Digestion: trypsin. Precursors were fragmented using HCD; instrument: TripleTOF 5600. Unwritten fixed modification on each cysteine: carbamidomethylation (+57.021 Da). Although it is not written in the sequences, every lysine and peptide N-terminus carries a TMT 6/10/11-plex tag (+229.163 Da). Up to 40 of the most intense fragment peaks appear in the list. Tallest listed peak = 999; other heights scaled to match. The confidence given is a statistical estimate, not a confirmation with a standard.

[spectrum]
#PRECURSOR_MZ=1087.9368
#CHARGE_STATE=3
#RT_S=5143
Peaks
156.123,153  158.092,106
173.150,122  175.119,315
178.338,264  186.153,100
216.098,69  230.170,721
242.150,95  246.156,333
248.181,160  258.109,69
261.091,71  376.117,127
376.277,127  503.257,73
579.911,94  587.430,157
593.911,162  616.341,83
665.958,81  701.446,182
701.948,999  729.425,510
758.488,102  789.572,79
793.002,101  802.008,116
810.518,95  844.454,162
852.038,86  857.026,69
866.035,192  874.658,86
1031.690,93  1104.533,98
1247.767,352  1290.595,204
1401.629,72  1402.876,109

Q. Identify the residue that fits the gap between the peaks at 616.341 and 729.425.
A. The residue matching the gap of 113.084 is leucine or isoleucine (L/I), residue mass 113.084.

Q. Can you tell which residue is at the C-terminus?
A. Residue: arginine (R).

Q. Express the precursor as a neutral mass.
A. Multiplying (m/z − 1.00728) by 3 gives a neutral mass of 3260.789 Da.

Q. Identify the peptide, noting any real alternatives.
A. KKLETDISQIQGEMEDIIQEAR, probability 99%

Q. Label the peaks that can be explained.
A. 175.119 -> y1+ | 246.156 -> y2+ | 503.257 -> y4+ | 616.341 -> y5+ | 729.425 -> y6+ | 844.454 -> y7+ | 1104.533 -> y9+ | 1290.595 -> y11+ | 587.430 -> b1+ | 593.911 -> b4++ | 1402.876 -> b6+ | 701.948 -> b6++ | 758.488 -> b7++ | 802.008 -> b8++ | 866.035 -> b9++ | 158.092 -> y1-NH3+ | 1401.629 -> y12-NH3+ | 793.002 -> b8-H2O++ | 857.026 -> b9-H2O++ | 216.098 -> int. SQ | 242.150 -> int. QI | 258.109 -> int. QE | 261.091 -> int. EM | 376.117 -> int. MED | 230.170 -> whole tag

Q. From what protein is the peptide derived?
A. Myosin-1 (MYH1, P12882), residues 1732 to 1753.